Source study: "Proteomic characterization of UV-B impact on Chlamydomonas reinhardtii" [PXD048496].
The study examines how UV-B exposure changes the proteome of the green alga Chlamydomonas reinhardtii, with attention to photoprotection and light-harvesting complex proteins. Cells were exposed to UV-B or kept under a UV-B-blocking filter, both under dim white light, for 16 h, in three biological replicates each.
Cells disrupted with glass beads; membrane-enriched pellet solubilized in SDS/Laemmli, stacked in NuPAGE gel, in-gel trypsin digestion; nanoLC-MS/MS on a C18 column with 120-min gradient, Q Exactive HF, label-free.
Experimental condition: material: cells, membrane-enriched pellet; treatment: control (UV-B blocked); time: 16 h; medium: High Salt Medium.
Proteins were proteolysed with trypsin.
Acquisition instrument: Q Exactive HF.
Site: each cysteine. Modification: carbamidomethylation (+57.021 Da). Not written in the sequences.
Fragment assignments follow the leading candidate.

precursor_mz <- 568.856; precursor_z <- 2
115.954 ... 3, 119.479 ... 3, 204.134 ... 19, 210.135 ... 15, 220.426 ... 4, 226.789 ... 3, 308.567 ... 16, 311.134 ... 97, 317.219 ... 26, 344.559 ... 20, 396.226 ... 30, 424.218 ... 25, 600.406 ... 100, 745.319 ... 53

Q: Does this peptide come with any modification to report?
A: Yes, list cyclisation to pyroglutamate on the N-terminus.

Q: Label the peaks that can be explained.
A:
204.13 → y2 +GK
317.22 → y3 +I
600.41 → y6 +LGI
311.13 → b3 +[Gln->pyro-Glu]-QAQ
424.22 → b4 +L
396.23 → a4

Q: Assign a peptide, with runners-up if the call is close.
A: [Gln->pyro-Glu]-QAQLLLGIIGK
P(correct): 0.99

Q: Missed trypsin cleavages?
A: None.

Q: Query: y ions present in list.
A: y2, y3 and y6.

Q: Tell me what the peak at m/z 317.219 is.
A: m/z 317.219 = y3; the last 3 residues (IGK), charge 1+.

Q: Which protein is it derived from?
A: Mitochondrial NADH:ubiquinone oxidoreductase 23 kDa subunit (CHLRE_14g617826v5, Q6QAY4), residues 89 to 99.